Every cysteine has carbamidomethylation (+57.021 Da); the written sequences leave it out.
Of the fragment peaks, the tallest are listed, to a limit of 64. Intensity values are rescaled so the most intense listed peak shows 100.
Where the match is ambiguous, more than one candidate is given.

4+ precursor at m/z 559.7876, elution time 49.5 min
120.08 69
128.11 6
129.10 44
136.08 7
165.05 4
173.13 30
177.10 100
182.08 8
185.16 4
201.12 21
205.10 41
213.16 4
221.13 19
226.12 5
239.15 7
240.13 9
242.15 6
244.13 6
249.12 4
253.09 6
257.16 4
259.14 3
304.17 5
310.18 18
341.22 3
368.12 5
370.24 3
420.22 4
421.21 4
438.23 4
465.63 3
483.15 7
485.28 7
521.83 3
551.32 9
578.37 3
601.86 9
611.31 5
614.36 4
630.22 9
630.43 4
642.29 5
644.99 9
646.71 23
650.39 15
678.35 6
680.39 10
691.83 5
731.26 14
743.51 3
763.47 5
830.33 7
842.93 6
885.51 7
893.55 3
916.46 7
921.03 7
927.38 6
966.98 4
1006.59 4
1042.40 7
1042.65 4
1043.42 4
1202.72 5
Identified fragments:
  177.10 a2
  120.08 immonium F
  205.10 b2
  173.13 internal VT-CO
  201.12 internal VT
  221.13 internal TF-CO
  310.18 y2
  650.39 y5
  601.86 y10 2+
  551.32 y4
  644.99 y16 3+
  182.08 y1
  136.08 immonium Y
  483.15 internal DDHD
  916.46 y15 2+
  842.93 y14 2+
  244.13 internal DK
  242.15 internal LQ
  253.09 internal DH
  763.47 y6
  1202.72 y10
  368.12 internal DDH
  611.31 y15 3+
  304.17 b3
  438.23 y3
  421.21 y3-NH3
  185.16 internal IV-CO
  257.16 internal QK
  966.98 y16 2+
  213.16 internal IV
  1006.59 y8
  420.22 y3-H2O
  249.12 internal TF
  341.22 internal VLQ
  370.24 internal LQK
Sequence: GFVTFDDHDPVDKIVLQKY, probability 99%
Modifications: none | Chemical formula: C104H154N24O31 | Calculated mass: 2235.1212 Da | Mass error: +0.0 ppm | Share of listed intensity explained: 67% | Taxon: Homo sapiens | Measured neutral mass: 2235.121 Da

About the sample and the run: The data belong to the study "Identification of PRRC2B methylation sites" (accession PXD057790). Source species: Homo sapiens. The sample: strain: HEK 293T; extract: chymotrypsin digest. Protease for the digest: chymotrypsin. Setup: Q Exactive, HCD.